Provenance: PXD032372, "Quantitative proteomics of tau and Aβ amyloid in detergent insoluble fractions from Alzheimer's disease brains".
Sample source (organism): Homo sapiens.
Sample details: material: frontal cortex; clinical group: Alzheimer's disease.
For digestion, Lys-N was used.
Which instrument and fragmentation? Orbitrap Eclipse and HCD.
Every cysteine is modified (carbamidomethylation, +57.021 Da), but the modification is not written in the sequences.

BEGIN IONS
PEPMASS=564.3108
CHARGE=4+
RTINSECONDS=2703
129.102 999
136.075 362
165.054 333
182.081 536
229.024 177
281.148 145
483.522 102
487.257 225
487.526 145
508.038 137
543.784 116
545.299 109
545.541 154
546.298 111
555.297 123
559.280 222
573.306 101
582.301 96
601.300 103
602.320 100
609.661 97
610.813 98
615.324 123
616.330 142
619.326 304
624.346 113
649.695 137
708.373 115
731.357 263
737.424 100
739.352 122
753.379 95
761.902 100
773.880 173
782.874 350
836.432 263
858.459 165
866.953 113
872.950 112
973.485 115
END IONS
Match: KIGSTEN(deam)LKHQPGGGKVQIVY
P(correct): 85%
Modifications: deamidation on N7 | Monoisotopic mass: 2253.2117 Da | Error: +1.0 ppm | Share of listed intensity explained: 34% | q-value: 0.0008
Fragment annotation: {"y1": 182.081, "y2": 281.148, "b6": 616.330, "b7": 731.357, "b10++": 555.297, "b11++": 619.326, "b15++": 753.379, "b16+++": 545.299, "b17++": 866.953, "b10-H2O++": 546.298, "b11-NH3++": 610.813, "b17-NH3++": 858.459, "imm Y": 136.075}